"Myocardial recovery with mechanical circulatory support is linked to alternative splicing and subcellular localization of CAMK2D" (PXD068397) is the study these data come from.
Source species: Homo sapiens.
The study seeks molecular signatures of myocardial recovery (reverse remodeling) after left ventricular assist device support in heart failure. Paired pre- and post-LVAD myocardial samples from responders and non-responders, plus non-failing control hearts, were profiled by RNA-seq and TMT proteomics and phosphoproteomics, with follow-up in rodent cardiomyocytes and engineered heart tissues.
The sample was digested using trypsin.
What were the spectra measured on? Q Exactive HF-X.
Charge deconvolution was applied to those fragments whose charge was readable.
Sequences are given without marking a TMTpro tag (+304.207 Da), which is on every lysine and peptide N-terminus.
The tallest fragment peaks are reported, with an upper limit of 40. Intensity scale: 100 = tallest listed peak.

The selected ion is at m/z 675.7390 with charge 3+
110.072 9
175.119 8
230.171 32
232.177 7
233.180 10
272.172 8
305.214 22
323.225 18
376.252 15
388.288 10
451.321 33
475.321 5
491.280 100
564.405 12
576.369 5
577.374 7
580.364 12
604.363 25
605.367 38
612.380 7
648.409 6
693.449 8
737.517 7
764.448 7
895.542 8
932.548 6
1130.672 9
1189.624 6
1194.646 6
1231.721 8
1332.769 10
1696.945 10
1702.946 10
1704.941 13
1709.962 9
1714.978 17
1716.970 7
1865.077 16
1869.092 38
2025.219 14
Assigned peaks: 305.214 [intact tag], 451.321 [y1], 580.364 [y2], 693.449 [y3], 737.517 [b1], 895.542 [y5], 1130.672 [b4], 1231.721 [b5], 1332.769 [b6], 2025.219 [p]
Candidate: KTYETTLEK
ID confidence: confident, 99%
Alternatives: none found
Modified residues: only the fixed ones
Chemical formula: C73[13C]21H156N14[15N]6O27
Precursor error: -1.2 ppm
Explained intensity: 22%
Bond coverage: 6 of 8
Protein: Albumin (ALB, P02768)
Observed mass: 2024.195 Da
Peptide ends: one end was not made by the enzyme
Stretches of unproven order: T2-E4